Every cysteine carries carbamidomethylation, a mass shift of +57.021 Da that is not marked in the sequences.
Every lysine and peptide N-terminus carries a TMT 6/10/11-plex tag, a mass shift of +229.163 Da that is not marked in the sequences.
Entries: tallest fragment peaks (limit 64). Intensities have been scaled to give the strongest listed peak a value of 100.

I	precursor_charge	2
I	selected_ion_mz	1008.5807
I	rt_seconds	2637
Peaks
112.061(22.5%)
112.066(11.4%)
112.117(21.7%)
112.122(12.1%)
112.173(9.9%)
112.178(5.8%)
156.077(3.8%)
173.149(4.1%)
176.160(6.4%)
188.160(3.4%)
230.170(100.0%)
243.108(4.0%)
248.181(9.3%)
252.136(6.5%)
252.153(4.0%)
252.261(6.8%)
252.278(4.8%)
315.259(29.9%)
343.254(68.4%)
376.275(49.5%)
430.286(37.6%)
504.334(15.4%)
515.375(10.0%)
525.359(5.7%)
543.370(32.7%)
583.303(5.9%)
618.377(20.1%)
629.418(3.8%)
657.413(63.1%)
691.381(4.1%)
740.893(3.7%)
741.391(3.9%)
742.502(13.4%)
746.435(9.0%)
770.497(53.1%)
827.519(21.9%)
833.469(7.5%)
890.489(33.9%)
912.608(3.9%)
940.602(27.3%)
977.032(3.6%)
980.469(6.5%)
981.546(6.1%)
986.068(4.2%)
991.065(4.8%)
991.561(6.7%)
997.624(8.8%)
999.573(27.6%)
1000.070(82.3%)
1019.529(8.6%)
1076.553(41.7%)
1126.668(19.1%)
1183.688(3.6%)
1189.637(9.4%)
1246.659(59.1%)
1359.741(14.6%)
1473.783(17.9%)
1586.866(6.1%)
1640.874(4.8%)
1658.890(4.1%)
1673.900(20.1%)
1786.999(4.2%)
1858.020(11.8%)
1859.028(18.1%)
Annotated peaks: y1 (376.28), y2 (504.33), y3 (618.38), y4 (746.44), y5 (833.47), y6 (890.49), y7 (1019.53), y8 (1076.55), y9 (1189.64), y10 (1246.66), y11 (1359.74), y12 (1473.78), y13 (1586.87), y14 (1673.90), b1 (343.25), b2 (430.29), b3 (543.37), b4 (657.41), b5 (770.50), b6 (827.52), b7 (940.60), b8 (997.62), b9 (1126.67), b10 (1183.69), b14 (1640.87), b3-H2O (525.36), a1 (315.26), a3 (515.38), a4 (629.42), a5 (742.50), a7 (912.61), precursor-H2O++ (999.57), precursor-NH3++ (1000.07), int QN (243.11), whole tag (230.17)
Putative IDs:
#1 ISLNIGLGEGSQNQK: 99%
Molecular formula: C81[13C]8H152N22[15N]2O28 | Calculated mass: 2015.1417 Da | Precursor error: +2.6 ppm | Backbone bonds with an ion: 14 of 14 | Protein's organism: Oceanidesulfovibrio marinus | Neutral mass: 2015.147 Da

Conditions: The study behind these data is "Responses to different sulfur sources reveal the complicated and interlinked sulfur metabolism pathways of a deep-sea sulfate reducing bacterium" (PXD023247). The sample was prepared from Oceanidesulfovibrio marinus. Sample conditions: run type: fraction series; strain: CS1; material: cells. Digested with trypsin. Note that the data were acquired on Q Exactive Plus with HCD fragmentation.